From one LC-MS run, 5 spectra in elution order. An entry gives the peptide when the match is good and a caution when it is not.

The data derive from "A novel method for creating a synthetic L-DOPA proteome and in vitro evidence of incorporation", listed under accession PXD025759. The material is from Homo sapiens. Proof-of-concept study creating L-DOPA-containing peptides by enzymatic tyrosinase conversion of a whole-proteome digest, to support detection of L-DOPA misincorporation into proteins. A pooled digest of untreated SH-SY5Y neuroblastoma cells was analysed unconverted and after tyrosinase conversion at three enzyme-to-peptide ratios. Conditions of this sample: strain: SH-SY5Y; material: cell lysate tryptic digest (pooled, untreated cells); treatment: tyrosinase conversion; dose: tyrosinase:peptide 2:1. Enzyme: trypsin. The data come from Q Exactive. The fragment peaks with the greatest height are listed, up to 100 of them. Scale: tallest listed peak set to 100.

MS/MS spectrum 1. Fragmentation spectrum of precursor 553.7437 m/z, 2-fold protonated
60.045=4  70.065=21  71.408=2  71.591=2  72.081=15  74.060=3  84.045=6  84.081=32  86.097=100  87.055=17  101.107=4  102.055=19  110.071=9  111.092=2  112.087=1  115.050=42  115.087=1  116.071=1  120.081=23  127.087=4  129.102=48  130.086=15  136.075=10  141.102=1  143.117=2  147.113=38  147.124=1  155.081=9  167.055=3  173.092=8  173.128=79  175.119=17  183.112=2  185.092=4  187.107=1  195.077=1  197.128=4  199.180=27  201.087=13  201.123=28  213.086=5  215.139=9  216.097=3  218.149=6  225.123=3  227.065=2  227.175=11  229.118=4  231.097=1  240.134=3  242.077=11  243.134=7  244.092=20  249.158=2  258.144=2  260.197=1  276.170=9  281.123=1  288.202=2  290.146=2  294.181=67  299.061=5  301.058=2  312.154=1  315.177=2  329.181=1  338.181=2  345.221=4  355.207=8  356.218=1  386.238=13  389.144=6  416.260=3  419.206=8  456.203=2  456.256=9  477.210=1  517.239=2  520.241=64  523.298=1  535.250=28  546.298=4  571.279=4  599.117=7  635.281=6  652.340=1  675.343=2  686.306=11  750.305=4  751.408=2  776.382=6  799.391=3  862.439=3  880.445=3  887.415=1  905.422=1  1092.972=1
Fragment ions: 70.065: immonium P, 74.060: immonium T, 84.045: immonium E-H2O, 86.097: immonium L/I, 87.055: a1, 102.055: immonium E, 112.087: immonium R-NH3, 115.050: b1, 175.119: y1, 216.097: a2, 244.092: b2, 329.181: a3, 355.207: y3-CH4SO, 419.206: y3, 456.256: y4-CH4SO, 571.279: y5-CH4SO, 635.281: y5, 686.306: y6-CH4SO, 750.305: y6, 799.391: y7-CH4SO
Top hit: [Carbamyl]-AELDDTPM[Oxidation]R - 30%
Precursor neutral mass: 1105.473 Da

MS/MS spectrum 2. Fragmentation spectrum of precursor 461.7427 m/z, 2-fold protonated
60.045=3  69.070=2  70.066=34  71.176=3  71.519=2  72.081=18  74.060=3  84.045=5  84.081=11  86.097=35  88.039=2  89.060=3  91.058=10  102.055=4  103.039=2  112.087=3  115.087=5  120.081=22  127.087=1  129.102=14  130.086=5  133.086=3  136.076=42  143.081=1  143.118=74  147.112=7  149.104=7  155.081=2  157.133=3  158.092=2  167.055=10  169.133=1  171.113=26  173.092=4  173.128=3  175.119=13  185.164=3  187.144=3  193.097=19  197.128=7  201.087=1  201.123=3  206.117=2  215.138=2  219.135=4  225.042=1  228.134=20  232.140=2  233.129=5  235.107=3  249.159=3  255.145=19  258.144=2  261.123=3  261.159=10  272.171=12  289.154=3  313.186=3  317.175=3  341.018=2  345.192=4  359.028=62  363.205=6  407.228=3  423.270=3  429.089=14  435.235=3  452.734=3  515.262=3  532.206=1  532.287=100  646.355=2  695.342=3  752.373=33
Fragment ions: 70.066: immonium P, 86.097: immonium L/I, 112.087: immonium R-NH3, 136.076: immonium Y, 143.118: a2, 158.092: y1-NH3, 171.113: b2, 175.119: y1, 228.134: b3, 233.129: int YP-CO, 255.145: y2-NH3, 261.123: int YP, 272.171: y2, 435.235: y3, 452.734: precursor-H2O(2+), 515.262: y4-NH3, 532.287: y4, 752.373: y6
Top hit: GIGYPYPR - 99%
Precursor error: -0.0 ppm
Matched intensity: 57%
Bonds covered: 6 of 7
Precursor neutral mass: 921.471 Da

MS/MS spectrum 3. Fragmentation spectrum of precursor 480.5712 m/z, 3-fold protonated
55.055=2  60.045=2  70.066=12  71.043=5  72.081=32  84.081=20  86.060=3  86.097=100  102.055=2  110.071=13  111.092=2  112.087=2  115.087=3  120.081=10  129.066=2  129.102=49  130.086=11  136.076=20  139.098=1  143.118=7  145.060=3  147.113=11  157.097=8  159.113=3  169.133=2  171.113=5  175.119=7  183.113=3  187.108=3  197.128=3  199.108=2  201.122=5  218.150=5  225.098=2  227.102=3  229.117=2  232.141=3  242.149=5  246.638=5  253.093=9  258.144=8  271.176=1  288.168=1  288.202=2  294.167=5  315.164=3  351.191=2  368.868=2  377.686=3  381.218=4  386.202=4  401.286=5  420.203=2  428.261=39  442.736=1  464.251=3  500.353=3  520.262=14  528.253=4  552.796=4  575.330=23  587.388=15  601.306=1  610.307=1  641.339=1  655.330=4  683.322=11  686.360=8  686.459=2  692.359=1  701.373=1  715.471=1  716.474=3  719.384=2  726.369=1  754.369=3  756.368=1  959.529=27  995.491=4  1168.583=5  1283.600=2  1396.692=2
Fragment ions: 84.081: immonium K-NH3, 86.097: immonium L/I, 110.071: immonium H, 120.081: immonium F, 129.102: a1, 130.086: y1-NH3, 136.076: immonium Y, 147.113: y1, 157.097: b1, 201.122: y2-NH3, 218.150: y2, 225.098: int DH-CO, 229.117: int DL, 253.093: int DH, 381.218: y3, 464.251: y4-CH4SO, 520.262: b4-NH3, 528.253: y4, 641.339: y5, 692.359: y6-CH4SO, 756.368: y6, 995.491: b8-CH4SO, 1168.583: y9, 1283.600: y10
Top hit: [Carbamyl]-LDHKFDLM[Oxidation]YAK - 65%
Precursor neutral mass: 1438.692 Da

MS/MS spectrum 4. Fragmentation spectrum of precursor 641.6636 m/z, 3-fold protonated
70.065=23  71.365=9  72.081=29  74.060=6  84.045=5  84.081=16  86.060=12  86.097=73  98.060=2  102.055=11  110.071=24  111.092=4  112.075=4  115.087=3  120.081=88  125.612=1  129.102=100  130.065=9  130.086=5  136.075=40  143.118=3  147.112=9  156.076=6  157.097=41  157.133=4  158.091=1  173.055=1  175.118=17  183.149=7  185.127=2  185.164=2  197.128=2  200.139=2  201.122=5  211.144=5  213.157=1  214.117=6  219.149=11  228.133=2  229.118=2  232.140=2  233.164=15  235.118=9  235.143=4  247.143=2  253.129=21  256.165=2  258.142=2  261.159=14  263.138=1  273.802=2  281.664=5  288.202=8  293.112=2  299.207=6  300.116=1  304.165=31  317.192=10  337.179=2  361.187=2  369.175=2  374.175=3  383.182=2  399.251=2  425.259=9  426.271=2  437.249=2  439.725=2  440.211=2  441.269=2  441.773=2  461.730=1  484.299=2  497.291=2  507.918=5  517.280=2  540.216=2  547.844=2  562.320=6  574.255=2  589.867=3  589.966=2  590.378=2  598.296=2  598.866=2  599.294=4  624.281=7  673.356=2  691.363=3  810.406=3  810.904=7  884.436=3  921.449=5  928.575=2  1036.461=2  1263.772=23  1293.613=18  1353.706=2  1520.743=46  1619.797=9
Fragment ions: 72.081: immonium V, 74.060: immonium T, 84.045: immonium E-H2O, 84.081: immonium K-NH3, 86.097: immonium L/I, 102.055: immonium E, 110.071: immonium H, 120.081: immonium F, 129.102: a1, 157.097: b1, 158.091: y1-NH3, 175.118: y1, 214.117: int VGG, 219.149: int FV-CO, 228.133: int GGI, 247.143: int FV, 258.142: int KE, 281.664: y4(2+), 288.202: y2, 299.207: int GIK, 304.165: b2, 337.179: y5-H2O(2+), 361.187: int FVGG, 425.259: y3, 517.280: b5, 562.320: y4, 574.255: y9-H2O(2+), 673.356: y5-H2O, 691.363: y5, 810.406: y14(2+), 921.449: y7, 1293.613: y10, 1520.743: y13, 1619.797: y14
Top hit: [Carbamyl]-IFVGGIKEDTEEHHLR - 45%; [Carbamyl]-LFVGGIKEDTEEHHLR - 45%
Leucine and isoleucine cannot be told apart here.
Precursor neutral mass: 1921.969 Da

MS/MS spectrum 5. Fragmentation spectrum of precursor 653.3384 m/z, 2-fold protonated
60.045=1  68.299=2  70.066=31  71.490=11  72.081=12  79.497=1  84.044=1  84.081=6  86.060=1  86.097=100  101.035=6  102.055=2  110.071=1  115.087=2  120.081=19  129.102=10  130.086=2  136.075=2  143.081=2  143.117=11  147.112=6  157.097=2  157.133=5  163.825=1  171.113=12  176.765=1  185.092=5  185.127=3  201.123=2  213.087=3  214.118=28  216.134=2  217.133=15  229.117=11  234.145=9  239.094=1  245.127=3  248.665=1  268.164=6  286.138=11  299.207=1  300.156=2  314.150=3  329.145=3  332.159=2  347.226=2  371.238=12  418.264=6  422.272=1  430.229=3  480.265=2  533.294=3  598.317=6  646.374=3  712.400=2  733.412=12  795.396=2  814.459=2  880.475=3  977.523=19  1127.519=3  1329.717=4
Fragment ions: 60.045: immonium S, 70.066: immonium P, 84.081: immonium K-NH3, 86.097: immonium L/I, 101.035: b1, 120.081: immonium F, 129.102: y1-H2O, 130.086: y1-NH3, 147.112: y1, 157.133: int AL-CO, 185.092: int DP-CO, 185.127: int AL, 201.123: int SL, 213.087: int DP, 214.118: b2, 216.134: y2-H2O, 217.133: int PF-CO, 229.117: int ID, 234.145: y2, 245.127: int PF, 300.156: int LDA, 314.150: int PFS-H2O, 329.145: b3, 332.159: int PFS, 347.226: y3, 418.264: y4, 480.265: y9-H2O(2+), 533.294: y5, 646.374: y6, 733.412: y7, 880.475: y8, 977.523: y9
Top hit: [Carbamyl]-GIDPFSLDALSK - 85%
Precursor error: +0.8 ppm
Matched intensity: 73%
Bonds covered: 11 of 11
Precursor neutral mass: 1304.662 Da